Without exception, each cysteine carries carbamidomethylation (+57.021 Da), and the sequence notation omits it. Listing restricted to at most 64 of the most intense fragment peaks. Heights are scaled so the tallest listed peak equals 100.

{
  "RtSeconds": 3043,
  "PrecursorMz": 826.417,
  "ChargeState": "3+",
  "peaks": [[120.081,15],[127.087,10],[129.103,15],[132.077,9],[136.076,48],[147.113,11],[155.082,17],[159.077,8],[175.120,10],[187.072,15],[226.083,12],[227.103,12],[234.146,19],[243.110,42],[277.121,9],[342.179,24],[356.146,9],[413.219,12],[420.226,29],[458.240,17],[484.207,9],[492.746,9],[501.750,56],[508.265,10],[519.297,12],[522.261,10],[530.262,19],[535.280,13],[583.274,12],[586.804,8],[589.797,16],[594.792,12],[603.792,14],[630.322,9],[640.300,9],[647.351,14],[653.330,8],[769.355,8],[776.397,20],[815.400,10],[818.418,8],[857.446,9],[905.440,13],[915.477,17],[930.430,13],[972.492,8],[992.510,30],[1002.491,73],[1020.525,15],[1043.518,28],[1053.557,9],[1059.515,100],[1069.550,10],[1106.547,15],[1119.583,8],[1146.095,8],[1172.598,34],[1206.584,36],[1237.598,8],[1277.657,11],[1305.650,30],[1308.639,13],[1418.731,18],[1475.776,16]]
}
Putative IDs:
1. GEGGASSLRDLYVLGPEEQVWSK - 99%
Modifications: none
Molecular formula: C109H169N29O37
Calculated monoisotopic mass: 2476.2234 Da
Share of listed intensity explained: 70%
Backbone bonds with an ion: 16 of 22
Source protein: Kelch-like protein 34 (KLHL34, Q8N239)
Order not fixed by the main ion series: G1-E2, G3-A5, S6-R9
Fragment ions: 127.09: int GP-CO; 129.10: y1-H2O; 136.08: imm. Y; 147.11: y1; 155.08: int GP; 159.08: a2; 187.07: b2; 226.08: b3-H2O; 227.10: int PE; 234.15: y2; 356.15: int PEE; 420.23: y3; 484.21: int PEEQ; 492.75: y8-H2O++; 501.75: y8++; 519.30: y4; 522.26: b11++; 530.26: y9++; 583.27: int PEEQV; 586.80: y10++; 594.79: b12-H2O++; 603.79: b12++; 630.32: y5-NH3; 647.35: y5; 653.33: b13++; 769.36: int PEEQVW; 776.40: y6; 815.40: b9; 905.44: y7; 930.43: b10; 1002.49: y8; 1043.52: b11; 1053.56: y18++; 1059.52: y9; 1146.10: y21++; 1172.60: y10; 1206.58: b12; 1277.66: a13; 1305.65: b13; 1418.73: b14

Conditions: The sample comes from Homo sapiens. Proteolytic enzyme: trypsin. Fragmentation type: HCD.